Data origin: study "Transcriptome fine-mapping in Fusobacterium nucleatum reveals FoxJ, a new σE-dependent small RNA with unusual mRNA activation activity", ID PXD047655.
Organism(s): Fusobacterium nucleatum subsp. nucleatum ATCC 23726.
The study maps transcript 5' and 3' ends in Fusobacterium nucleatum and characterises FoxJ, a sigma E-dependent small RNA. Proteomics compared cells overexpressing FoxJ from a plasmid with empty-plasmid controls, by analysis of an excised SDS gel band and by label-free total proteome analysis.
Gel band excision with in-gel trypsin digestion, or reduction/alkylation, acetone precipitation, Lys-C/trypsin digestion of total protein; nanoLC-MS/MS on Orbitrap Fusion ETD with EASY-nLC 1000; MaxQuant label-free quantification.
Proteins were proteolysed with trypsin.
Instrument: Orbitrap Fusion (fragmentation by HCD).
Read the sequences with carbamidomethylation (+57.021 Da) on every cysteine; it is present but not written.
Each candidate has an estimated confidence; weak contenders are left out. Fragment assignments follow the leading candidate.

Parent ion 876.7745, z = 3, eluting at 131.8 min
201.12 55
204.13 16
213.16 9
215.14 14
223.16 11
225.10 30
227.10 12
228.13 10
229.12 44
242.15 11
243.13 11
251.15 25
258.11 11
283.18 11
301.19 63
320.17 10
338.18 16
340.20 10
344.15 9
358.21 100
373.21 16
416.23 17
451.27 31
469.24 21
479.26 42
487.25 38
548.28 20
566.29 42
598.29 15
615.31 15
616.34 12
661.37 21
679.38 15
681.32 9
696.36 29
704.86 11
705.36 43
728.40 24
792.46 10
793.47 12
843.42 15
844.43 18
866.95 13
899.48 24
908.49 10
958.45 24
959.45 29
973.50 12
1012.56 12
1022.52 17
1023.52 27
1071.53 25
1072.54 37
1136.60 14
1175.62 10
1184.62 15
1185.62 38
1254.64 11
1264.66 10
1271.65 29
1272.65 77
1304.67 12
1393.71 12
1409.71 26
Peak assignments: 416.23: y4; 616.34: y6; 973.50: y9; 487.25: y9^2; 213.16: b2; 1409.71: b13-H2O
Proposed sequence: LVLVADEVAEMQEDLDELSIGPSR - 0.60
Probably co-isolated: DLLHSLLDDLQEGPGK, 2+, precursor 875.46. Ions: 204.13: y2; 229.12: b2; 301.19: y3; 358.21: y4; 479.26: b4; 566.29: b5; 615.31: y6; 679.38: b6; 728.40: y7; 792.46: b7; 843.42: y8; 958.45: y9; 1022.52: b9; 1071.53: y10; 1184.62: y11; 1271.65: y12